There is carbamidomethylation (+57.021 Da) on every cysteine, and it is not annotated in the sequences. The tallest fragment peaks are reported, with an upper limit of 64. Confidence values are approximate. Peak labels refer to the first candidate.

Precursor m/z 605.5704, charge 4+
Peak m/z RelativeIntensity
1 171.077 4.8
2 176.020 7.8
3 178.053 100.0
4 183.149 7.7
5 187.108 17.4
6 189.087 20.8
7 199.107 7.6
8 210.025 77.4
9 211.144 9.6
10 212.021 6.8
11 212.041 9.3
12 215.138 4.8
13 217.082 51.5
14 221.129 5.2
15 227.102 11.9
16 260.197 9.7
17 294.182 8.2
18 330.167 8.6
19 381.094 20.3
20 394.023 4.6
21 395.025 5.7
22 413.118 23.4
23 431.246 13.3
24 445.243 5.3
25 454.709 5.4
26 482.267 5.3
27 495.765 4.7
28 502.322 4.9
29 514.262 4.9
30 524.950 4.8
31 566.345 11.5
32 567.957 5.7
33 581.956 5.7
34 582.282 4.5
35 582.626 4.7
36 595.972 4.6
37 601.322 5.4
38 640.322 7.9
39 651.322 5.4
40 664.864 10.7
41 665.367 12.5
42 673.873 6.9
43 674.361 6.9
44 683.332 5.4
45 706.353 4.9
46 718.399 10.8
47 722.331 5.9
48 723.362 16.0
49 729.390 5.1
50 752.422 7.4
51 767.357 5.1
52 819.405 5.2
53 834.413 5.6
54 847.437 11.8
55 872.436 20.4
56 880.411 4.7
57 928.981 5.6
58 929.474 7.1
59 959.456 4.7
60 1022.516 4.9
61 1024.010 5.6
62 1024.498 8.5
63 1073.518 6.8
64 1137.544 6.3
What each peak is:
mz,ion
260.197,y2
445.243,b7(2+)
495.765,b8(2+)
502.322,y4
524.950,b13(3+)
566.345,b5
567.957,b14(3+)
601.322,parent-NH3(4+)
664.864,b11-H2O(2+)
665.367,b11-NH3(2+)
673.873,b11(2+)
718.399,y6
752.422,b6
834.413,y14(2+)
847.437,y7
872.436,b7-NH3
959.456,y8-NH3
1024.010,b17(2+)
1073.518,y9
Top hit: RPIAQWHTLKDPEETDEILK
Confidence: high
Lower-ranked matches: none found
Modifications: none | Molecular formula: C108H171N29O34 | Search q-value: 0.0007 | Source protein: Synaptotagmin 1 (Syt1, P21521) | Protein's organism: Drosophila melanogaster | Stretches of unproven order: R1-Q5, L9-D11, P12-E13, T15-D16, L19-K20

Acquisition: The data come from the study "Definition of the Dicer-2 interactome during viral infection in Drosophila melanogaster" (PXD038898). The sample material stems from Drosophila melanogaster. Whole flies lysed, anti-GFP immunoprecipitation (uMACS), methanol/ammonium acetate precipitation, reduction-alkylation, trypsin digestion; nanoLC C18 reversed-phase, Q Exactive Plus, positive mode DDA, HCD; spectral counting. Recorded for this sample: material: whole adult flies; extract: anti-GFP immunoprecipitate. Digest: trypsin.